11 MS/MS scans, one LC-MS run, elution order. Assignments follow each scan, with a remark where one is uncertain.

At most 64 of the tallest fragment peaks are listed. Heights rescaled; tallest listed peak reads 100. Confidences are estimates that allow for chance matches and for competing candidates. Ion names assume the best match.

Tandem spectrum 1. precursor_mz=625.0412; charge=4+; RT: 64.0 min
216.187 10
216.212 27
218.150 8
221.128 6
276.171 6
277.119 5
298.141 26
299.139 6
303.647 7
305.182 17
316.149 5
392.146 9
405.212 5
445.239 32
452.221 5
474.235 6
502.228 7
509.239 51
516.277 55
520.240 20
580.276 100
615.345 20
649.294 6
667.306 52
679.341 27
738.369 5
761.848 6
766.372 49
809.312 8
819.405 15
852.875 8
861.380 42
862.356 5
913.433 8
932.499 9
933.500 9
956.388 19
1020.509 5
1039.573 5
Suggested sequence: not identified

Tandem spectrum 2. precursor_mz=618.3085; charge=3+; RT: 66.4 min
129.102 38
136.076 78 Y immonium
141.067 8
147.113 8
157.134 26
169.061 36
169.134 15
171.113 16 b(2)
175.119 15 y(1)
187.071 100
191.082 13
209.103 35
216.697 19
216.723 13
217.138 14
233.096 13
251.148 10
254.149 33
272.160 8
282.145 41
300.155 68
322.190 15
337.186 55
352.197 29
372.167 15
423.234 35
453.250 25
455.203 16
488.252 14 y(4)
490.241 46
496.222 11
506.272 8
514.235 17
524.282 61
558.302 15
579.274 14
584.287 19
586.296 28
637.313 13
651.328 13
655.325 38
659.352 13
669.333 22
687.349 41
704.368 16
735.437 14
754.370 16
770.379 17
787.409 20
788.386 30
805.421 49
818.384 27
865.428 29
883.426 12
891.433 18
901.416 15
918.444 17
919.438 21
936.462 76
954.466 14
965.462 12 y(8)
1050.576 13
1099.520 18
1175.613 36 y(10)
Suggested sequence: IGAC(cam)YIPIDSKFPESR
Posterior probability: 40%

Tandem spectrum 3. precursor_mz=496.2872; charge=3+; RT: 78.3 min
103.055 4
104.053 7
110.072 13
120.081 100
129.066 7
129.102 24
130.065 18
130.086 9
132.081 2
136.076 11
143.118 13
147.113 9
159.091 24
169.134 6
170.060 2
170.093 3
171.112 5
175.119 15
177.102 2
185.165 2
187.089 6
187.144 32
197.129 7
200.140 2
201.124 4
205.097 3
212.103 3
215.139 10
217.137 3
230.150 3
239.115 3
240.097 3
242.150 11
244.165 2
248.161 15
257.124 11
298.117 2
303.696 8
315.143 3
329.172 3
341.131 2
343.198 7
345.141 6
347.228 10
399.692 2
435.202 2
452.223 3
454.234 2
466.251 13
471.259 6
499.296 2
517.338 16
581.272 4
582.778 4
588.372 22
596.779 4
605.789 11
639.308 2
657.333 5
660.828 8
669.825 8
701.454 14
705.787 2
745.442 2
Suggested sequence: not identified

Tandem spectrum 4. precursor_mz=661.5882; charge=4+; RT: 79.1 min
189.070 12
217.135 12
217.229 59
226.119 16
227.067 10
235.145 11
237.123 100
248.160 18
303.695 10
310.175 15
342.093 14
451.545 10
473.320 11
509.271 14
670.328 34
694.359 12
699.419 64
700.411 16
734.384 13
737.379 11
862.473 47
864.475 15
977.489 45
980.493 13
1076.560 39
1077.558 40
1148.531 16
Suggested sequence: no reliable match

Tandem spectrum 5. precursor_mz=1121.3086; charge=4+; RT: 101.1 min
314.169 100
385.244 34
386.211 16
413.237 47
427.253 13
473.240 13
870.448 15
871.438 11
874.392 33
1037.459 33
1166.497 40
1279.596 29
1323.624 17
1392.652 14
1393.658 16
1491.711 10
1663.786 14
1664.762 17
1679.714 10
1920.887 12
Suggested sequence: no peptide assigned

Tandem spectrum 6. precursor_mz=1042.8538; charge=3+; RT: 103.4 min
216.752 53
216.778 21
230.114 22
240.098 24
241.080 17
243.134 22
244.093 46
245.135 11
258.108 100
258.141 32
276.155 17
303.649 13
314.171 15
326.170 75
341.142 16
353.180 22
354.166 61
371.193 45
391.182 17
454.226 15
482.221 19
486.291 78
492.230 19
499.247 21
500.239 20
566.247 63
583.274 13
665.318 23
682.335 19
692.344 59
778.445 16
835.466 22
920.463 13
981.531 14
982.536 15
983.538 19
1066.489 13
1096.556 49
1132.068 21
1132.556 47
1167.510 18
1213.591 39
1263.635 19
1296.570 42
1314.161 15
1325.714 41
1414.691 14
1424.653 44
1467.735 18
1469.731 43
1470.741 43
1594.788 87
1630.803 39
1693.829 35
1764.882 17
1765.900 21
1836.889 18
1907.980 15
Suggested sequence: no peptide assigned

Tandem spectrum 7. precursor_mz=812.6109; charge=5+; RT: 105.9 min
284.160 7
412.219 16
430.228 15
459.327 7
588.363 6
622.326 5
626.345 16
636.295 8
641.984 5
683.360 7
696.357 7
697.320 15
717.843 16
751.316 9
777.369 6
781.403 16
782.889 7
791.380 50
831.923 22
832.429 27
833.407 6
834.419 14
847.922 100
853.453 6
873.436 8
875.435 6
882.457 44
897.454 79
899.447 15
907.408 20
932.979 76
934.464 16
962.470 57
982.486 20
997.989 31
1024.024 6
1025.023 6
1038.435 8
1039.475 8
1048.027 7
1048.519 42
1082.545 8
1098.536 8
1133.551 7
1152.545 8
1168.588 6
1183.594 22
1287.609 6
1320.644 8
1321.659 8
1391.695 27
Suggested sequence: unassigned

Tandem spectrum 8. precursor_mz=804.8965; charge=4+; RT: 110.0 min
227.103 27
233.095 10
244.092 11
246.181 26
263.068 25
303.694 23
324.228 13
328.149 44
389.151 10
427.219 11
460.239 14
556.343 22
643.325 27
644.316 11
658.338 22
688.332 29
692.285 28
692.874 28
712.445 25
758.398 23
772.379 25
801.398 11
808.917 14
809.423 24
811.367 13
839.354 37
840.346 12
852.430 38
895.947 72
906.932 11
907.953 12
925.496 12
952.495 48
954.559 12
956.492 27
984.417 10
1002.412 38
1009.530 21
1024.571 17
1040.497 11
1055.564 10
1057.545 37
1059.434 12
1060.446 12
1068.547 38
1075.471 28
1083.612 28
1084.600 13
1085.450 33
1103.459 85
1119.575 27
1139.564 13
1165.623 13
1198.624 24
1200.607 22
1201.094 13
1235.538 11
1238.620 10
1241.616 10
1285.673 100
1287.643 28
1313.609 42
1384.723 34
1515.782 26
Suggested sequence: unassigned

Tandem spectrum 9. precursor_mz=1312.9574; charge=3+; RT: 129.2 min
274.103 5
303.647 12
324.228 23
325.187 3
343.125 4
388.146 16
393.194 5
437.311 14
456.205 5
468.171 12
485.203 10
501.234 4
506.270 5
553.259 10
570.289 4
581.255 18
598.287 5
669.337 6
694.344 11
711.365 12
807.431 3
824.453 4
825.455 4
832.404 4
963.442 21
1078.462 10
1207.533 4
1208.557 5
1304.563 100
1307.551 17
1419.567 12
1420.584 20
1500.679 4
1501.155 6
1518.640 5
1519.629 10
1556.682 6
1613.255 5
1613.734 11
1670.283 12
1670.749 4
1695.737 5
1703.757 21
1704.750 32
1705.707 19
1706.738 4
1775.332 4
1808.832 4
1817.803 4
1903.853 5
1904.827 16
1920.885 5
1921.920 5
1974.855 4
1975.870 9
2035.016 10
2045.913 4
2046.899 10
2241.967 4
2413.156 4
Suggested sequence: unknown

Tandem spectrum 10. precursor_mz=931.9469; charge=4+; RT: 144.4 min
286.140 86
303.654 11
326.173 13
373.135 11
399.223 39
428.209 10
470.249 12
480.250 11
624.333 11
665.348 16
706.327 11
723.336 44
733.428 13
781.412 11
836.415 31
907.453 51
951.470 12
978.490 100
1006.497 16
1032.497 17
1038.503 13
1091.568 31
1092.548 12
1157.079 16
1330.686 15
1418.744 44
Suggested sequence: no peptide assigned

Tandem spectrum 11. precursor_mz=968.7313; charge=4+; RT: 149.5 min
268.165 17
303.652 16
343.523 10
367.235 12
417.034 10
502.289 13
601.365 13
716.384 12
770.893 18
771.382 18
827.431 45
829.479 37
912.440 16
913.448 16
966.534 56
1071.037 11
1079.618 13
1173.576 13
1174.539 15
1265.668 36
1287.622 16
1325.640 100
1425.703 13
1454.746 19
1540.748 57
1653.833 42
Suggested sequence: unknown
Part of the spectrum fits: LAEEDPTFRVETNVETGETVISGMGELHLDVLVDR (4+, m/z 968.48): y(5) 601.365 | y(7) 829.479 | y(8) 966.534 | y(9) 1079.618 | b(11) 1287.622

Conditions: Taxon: Streptococcus mutans serotype C. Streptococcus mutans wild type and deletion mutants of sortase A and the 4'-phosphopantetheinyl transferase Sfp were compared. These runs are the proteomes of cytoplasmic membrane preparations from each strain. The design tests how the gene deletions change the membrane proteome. Sample conditions: material: cytoplasmic membrane; medium: Terleckyj defined medium; genotype: srtA deletion. The digestion used trypsin. These spectra were measured on Q Exactive HF.